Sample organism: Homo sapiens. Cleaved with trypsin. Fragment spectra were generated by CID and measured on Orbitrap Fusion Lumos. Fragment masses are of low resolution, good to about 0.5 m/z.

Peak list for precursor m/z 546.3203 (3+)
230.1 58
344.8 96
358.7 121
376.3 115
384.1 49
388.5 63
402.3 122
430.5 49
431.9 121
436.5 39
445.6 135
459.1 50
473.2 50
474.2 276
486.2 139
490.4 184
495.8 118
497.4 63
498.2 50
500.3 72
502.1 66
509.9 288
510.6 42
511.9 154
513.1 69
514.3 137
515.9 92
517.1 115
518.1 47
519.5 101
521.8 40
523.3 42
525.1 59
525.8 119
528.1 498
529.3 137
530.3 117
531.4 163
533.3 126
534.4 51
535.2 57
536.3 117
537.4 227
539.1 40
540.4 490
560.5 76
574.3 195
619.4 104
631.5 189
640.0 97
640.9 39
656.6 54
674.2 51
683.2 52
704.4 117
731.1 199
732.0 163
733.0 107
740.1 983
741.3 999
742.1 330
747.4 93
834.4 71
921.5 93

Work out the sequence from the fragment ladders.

Precursor at m/z 546.3203 and 3+, hence neutral mass 1635.939 Da.

y series (read from the C-terminus; start 19.018, water plus a proton):
y1 376.3: +357.3 = K(+229.16)
y2 490.4: +114.1 = N
y3 619.4: +129.0 = E
y4 747.4: +128.0 = Q
y5 834.4: +87.0 = S
y6 921.5: +87.1 = S
From the end of the y ladder to the whole peptide (MH+): 715.4 = possibly E + K(+229.16), after taking off the terminal +229.16

That gives [715.4 Da]SSQENK[+229.1629]; these steps do not settle the rest.

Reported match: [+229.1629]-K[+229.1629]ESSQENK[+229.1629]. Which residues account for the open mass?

Gap 715.4 -> [+229.1629]-K[+229.1629]E (715.463)
Its calculated mass is 1635.940 Da, and the precursor gives 1635.939.

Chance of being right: 0.99
Peak labels:
376.3 y1
490.4 y2
619.4 y3
747.4 y4
834.4 y5
921.5 y6
525.8 y7^2
358.7 b2^2
402.3 b3^2
509.9 b5^2
574.3 b6^2
631.5 b7^2
540.4 parent-18^3